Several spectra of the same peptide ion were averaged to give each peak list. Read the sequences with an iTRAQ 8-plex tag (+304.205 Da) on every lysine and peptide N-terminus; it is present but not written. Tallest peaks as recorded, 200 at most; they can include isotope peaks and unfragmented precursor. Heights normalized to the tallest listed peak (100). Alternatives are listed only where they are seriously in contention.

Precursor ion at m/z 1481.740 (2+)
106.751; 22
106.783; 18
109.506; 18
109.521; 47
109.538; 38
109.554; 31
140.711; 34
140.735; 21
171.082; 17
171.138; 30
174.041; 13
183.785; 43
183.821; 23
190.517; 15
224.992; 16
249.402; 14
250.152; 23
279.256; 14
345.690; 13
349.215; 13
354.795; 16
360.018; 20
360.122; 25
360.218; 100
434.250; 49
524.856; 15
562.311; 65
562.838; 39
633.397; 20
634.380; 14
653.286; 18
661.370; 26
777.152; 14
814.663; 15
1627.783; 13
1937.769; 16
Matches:
* EQVFSTYSDNQPGVLIQVYEGER (60%)
Assigned peaks: {"653.286": "y5", "434.250": "b1", "562.311": "b2", "661.370": "b3", "633.397": "a3"}

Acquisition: The sample material stems from Arabidopsis thaliana. Which fragmentation method? HCD.